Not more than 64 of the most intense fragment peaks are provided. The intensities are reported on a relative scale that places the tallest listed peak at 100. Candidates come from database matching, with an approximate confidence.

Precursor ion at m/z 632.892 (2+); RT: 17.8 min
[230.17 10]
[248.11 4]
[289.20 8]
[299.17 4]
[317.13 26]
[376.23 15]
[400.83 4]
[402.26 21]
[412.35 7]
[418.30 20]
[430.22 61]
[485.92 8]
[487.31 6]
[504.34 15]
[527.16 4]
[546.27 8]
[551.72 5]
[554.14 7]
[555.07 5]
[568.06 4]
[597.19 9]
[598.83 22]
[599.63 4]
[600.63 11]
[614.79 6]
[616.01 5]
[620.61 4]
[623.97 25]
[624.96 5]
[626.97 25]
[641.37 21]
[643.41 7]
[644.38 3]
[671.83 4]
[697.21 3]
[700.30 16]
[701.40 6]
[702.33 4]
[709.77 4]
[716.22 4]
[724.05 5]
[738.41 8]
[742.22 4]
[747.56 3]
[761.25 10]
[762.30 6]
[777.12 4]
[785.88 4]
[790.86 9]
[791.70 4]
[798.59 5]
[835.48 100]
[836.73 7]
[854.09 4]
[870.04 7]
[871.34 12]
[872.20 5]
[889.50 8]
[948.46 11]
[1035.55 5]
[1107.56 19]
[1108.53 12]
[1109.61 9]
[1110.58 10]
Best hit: (tmt)-SLPPHQK(tmt)
Posterior probability: 99%
PTMs: a TMT 6/10/11-plex tag on the N-terminus and a TMT 6/10/11-plex tag on K7; Molecular formula: C52[13C]8H99N13[15N]2O14; Calculated monoisotopic mass: 1263.7705 Da; Share of listed intensity explained: 51%; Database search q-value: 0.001; Neutral mass: 1263.769 Da
Matched peaks:
376.23: y1 +K(tmt)
504.34: y2 +Q
641.37: y3 +H
738.41: y4 +P
835.48: y5 +P
418.30: y5 2+
948.46: y6 +L
317.13: b1 +(tmt)-S
430.22: b2 +L
527.16: b3 +P
889.50: b6 +PHQ
487.31: y2-NH3
412.35: b2-H2O
289.20: a1
402.26: a2
623.97: precursor-H2O 2+

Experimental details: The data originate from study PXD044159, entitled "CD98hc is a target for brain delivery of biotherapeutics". Species of origin: Homo sapiens. Enzyme used for proteolysis: trypsin. Peptides were fragmented with CID and the spectra were recorded on Orbitrap Fusion. Fragment tolerance: 0.5 m/z.